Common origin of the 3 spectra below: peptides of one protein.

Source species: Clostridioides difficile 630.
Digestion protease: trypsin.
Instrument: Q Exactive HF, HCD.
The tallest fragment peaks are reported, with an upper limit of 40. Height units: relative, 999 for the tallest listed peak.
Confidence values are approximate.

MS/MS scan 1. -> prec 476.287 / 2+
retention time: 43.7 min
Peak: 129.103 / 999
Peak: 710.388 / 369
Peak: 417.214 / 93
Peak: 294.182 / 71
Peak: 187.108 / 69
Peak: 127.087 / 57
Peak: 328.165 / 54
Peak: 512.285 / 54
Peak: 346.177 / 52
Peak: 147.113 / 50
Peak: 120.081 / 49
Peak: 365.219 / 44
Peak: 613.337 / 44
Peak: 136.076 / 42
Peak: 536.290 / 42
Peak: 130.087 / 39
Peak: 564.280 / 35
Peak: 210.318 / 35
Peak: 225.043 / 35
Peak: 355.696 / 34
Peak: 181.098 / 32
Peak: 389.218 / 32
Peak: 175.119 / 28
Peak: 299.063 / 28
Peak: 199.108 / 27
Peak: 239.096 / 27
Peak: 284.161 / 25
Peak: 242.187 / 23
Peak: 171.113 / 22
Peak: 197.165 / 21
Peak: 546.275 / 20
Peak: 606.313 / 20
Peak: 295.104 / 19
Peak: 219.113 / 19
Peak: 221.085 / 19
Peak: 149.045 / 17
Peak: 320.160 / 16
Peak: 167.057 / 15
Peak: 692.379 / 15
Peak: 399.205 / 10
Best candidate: IKPTFAFK, 99%
Fragment matches: {"imm(F)": 120.081, "y1-H2O": 129.103, "y1-NH3": 130.087, "y1": 147.113, "b2": 242.187, "y2": 294.182, "internal TFA": 320.160, "internal PTF-H2O": 328.165, "internal PTF": 346.177, "y6++": 355.696, "y3": 365.219, "internal PTFA": 417.214, "y4": 512.285, "internal PTFAF": 564.280, "y5": 613.337, "y6-H2O": 692.379, "y6": 710.388}

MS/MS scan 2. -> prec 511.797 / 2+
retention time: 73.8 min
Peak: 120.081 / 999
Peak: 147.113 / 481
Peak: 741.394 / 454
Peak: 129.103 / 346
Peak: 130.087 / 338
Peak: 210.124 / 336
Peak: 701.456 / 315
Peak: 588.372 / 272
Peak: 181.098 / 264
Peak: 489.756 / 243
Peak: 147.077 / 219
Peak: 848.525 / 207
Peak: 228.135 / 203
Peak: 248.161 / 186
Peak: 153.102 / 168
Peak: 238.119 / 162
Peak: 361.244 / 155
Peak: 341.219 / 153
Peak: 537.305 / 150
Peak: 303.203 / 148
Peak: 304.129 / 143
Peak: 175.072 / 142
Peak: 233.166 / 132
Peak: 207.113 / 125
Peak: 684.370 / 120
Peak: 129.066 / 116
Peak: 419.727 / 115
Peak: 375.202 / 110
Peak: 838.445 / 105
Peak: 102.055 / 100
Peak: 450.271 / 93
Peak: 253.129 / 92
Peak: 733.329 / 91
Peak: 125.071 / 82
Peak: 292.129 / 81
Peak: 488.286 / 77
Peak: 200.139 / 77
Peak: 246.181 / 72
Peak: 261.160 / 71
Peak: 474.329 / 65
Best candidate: SSFLNIITK, 99%
Fragment matches: {"imm(F)": 120.081, "y1-H2O": 129.103, "y1-NH3": 130.087, "a2": 147.077, "y1": 147.113, "b2": 175.072, "internal LN-CO": 200.139, "internal LN": 228.135, "internal FL-CO": 233.166, "y2": 248.161, "internal FL": 261.160, "b3-H2O": 304.129, "internal LNI": 341.219, "y3": 361.244, "internal FLN": 375.202, "y4": 474.329, "internal FLNI": 488.286, "y5": 588.372, "y6": 701.456, "y7": 848.525}

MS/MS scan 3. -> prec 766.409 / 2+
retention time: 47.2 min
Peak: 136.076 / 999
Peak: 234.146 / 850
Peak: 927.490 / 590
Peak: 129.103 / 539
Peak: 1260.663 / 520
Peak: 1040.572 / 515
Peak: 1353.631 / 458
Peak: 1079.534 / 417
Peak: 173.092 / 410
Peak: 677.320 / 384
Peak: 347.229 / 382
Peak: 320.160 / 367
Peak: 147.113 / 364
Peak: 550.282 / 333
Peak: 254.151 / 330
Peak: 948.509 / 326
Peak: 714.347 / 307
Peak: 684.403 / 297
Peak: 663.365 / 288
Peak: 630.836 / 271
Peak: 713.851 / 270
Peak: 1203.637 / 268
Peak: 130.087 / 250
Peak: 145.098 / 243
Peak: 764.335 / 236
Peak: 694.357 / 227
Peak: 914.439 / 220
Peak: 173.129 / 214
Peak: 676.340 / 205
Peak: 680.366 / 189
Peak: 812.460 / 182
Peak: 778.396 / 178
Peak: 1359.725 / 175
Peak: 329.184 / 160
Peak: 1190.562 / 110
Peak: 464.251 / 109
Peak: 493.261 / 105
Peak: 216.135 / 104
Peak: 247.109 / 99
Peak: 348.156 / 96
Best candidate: ATVGYLDQHTVLSK, 99%
Fragment matches: {"y1-H2O": 129.103, "y1-NH3": 130.087, "imm(Y)": 136.076, "a2": 145.098, "y1": 147.113, "b2": 173.092, "y2-H2O": 216.135, "y2": 234.146, "b3-H2O": 254.151, "internal VGY": 320.160, "b4": 329.184, "y3": 347.229, "y8++": 464.251, "y11++": 630.836, "y12++": 680.366, "y6": 684.403, "y7": 812.460, "y8": 927.490, "y9": 1040.572, "y10": 1203.637, "y11": 1260.663, "y12": 1359.725}

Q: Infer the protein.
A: ABC-type transport system, ATP-binding protein (CD630_07850, Q189Y0).

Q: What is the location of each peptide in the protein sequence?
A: SSFLNIITK (41-49), ATVGYLDQHTVLSK (64-77), IKPTFAFK (307-314).

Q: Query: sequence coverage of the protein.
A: Coverage = 31/516 residues = 6%.